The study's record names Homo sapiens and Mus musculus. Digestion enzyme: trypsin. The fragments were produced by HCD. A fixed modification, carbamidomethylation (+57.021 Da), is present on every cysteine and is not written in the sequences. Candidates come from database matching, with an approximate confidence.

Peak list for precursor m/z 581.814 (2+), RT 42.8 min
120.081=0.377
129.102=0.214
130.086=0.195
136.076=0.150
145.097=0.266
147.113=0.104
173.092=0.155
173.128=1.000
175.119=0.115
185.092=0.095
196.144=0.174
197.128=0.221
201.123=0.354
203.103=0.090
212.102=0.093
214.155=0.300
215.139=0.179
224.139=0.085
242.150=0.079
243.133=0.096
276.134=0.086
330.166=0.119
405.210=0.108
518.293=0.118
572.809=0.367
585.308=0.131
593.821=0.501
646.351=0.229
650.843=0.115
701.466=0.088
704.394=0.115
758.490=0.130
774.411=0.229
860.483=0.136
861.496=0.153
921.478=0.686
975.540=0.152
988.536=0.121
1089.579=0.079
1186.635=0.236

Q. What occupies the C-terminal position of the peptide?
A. R = arginine.

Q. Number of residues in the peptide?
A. A total of 9 residues.

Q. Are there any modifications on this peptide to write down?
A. No, none to report.

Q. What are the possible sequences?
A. QIFQQLTER
ID confidence: secure, 99%

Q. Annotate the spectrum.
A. 120.081 (immonium F); 175.119 (y1); 214.155 (a2); 224.139 (b2-H2O); 242.150 (b2); 405.210 (y3); 518.293 (y4); 572.809 (prec-H2O++); 646.351 (y5); 774.411 (y6); 921.478 (y7)

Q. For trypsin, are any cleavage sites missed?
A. There are none.